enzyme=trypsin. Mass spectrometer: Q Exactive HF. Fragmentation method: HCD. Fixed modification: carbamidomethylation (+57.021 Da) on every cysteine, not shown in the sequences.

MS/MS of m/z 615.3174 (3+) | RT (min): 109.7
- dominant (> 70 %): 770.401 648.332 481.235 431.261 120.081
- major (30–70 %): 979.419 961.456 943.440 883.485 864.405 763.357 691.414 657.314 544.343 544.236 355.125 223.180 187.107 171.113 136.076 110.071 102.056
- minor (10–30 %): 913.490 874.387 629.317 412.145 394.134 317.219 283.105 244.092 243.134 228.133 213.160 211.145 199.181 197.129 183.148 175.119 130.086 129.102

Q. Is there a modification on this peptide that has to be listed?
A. The answer is no.

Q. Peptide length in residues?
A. The peptide is 16 residues long.

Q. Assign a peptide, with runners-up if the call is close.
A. MFQHILIPTDGSELSR
Certainty: high, 99%

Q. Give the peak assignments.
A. 102.06 is Imm-E | 110.07 is Imm-H | 120.08 is Imm-F | 175.12 is y1+ | 183.15 is IP-CO internal | 211.15 is IP internal | 243.13 is EL internal | 481.24 is y9++ | 544.24 is b4+ | 648.33 is y6+ | 657.31 is b5+ | 763.36 is y7+ | 770.40 is b6+ | 864.41 is y8+ | 883.49 is b7+ | 943.44 is y9-H2O+ | 961.46 is y9+